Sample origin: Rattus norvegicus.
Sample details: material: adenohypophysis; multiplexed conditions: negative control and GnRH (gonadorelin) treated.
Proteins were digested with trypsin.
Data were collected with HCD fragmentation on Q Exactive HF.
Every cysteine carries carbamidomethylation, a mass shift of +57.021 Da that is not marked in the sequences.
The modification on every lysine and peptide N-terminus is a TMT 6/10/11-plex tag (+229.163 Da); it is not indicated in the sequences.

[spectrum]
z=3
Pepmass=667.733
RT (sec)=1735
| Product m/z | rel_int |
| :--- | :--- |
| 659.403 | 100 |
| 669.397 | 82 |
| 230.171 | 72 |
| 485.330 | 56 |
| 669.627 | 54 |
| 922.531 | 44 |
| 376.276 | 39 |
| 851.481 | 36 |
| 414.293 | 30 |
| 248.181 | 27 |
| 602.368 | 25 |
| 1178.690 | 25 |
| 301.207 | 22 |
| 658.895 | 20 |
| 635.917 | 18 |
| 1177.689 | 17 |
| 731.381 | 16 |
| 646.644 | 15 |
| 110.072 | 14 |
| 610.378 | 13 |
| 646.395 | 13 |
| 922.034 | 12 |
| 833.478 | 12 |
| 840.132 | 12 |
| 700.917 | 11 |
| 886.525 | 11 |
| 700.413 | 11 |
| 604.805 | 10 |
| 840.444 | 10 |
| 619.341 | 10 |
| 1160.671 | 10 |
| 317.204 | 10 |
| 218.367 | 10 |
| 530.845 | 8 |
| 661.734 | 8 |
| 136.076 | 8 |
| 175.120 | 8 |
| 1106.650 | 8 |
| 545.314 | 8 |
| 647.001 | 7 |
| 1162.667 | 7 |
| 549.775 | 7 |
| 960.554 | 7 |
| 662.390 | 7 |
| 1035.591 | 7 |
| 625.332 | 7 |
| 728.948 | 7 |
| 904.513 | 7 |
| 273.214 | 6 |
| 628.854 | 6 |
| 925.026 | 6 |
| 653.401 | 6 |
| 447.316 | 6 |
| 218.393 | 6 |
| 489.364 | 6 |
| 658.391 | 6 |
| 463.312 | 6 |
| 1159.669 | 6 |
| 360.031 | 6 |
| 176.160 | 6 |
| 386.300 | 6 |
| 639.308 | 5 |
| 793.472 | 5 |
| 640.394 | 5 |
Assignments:
230.17	cleaved tag
376.28	y1
602.37	y3
635.92	y7^2
731.38	b5
700.92	b9^2+i
700.41	b9^2
317.20	b1
530.85	y5^2
661.73	precursor-H2O^3
545.31	b3
728.95	y9^2
793.47	y10^2
Interpretation: SVEGEPLTKPEK
Match confidence: good
Cleavages seen: 7 of 11; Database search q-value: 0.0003; Taxon: Rattus norvegicus; Observed mass: 2000.177 Da; Order taken from the database: G4-E5, P6-L7, T8-K9, P10-E11